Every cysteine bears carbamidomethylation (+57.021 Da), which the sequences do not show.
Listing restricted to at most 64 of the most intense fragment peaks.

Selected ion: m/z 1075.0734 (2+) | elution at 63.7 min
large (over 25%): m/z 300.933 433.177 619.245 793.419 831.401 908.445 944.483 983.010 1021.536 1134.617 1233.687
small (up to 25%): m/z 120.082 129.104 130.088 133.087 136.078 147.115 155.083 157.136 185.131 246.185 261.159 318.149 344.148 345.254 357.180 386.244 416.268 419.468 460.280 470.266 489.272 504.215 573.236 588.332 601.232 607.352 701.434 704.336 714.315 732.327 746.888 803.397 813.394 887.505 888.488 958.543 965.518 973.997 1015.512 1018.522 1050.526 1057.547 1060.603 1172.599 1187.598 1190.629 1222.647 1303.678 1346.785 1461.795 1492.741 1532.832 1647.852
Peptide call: IAPGYDADLVLLDGEFDVVK
Confidence in the match: 99%
Runners-up: none
PTMs: none
Monoisotopic mass: 2148.0991 Da
Mass error: +15.4 ppm
Bond coverage: 16 of 19
From protein: N-acetylglucosamine-6-phosphate deacetylase (nagA, A0AAW9JMH8)
Protein positions: 354-373
Protein's organism: Carnobacterium maltaromaticum
Observed mass: 2148.132 Da
Order taken from the database: P3-Y5, G14-E15
Interpreted peaks: {"y1": 147.115, "y2": 246.185, "y3": 345.254, "y4": 460.280, "y5": 607.352, "y7": 793.419, "y8": 908.445, "y9": 1021.536, "y10": 1134.617, "y11": 1233.687, "y12": 1346.785, "y13": 1461.795, "y14": 1532.832, "y15": 1647.852, "y18 2+": 983.010, "y19 2+": 1018.522, "b2": 185.131, "b10": 1015.512, "y1-H2O": 129.104, "y1-NH3": 130.088, "y18-H2O 2+": 973.997, "a2": 157.136, "int PG": 155.083, "int PGY": 318.149, "int PGYD": 433.177, "int PGYDA": 504.215, "int PGYDAD": 619.245, "Imm-F": 120.082, "Imm-Y": 136.078}

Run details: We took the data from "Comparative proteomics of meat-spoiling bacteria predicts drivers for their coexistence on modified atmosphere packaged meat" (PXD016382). The sample: material: bacterial cells; medium: meat simulation medium; time: exponential growth phase. Enzyme: trypsin. Instrument: Q Exactive HF-X (fragmentation by HCD).